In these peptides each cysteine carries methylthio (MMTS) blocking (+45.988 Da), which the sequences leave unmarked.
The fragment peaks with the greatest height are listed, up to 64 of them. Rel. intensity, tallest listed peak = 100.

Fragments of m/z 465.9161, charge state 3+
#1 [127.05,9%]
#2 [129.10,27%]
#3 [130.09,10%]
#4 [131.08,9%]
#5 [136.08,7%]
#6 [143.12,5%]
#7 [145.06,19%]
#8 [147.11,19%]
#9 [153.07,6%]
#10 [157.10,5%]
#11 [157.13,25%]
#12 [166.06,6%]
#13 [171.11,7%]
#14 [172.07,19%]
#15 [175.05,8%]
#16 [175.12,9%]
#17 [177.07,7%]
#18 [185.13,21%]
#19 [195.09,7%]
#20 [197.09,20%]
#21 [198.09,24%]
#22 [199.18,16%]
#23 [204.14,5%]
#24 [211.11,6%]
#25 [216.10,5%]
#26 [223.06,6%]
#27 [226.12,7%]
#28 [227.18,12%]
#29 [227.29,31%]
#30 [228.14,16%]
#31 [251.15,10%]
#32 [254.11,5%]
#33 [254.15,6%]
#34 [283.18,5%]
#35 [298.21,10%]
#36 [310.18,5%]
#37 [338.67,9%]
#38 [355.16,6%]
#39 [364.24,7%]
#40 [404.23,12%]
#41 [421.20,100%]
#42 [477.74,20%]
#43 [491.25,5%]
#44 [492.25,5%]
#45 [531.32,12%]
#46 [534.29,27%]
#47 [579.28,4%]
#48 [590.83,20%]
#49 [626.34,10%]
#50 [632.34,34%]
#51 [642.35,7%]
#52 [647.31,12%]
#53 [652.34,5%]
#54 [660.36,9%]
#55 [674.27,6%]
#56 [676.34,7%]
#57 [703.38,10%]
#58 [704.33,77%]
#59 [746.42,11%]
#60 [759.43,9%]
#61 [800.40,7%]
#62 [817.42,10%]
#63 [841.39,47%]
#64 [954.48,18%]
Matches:
1) GSAILIHGQDQTR: 99%
Mods: none
Molecular formula: C58H98N20O20
Matched intensity: 56%
Bonds covered: 9 of 12
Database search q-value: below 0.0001
Order taken from the database: G1-S2, Q9-D10, Q11-T12
Peak annotations:
| m/z | ion |
|---|---|
| 421.20 | y(7)(2+) |
| 704.33 | y(6) |
| 841.39 | y(7) |
| 534.29 | y(9)(2+) |
| 157.13 | int(AI-28) |
| 198.09 | b(3)-18 |
| 185.13 | int(AI) |
| 590.83 | y(10)(2+) |
| 477.74 | y(8)(2+) |
| 145.06 | b(2) |
| 954.48 | y(8) |
| 199.18 | int(IL-28) |
| 404.23 | y(3) |
| 647.31 | y(5) |
| 227.18 | int(IL) |
| 251.15 | int(IH) |
| 626.34 | y(11)(2+) |
| 298.21 | int(AIL) |
| 175.12 | y(1) |
| 127.05 | b(2)-18 |
| 195.09 | int(HG) |
| 364.24 | int(LIH) |
| 216.10 | b(3) |

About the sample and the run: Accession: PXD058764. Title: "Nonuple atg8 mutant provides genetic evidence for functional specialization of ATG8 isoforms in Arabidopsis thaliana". Biological source: Arabidopsis thaliana. Recorded for this sample: strain: Col-0; material: seedlings, 7-day-old; extract: streptavidin pull-down of biotinylated proteins, on-bead trypsin digest. Cleavage enzyme: trypsin. Tandem mass spectra were obtained on Orbitrap Exploris 480 by means of HCD fragmentation.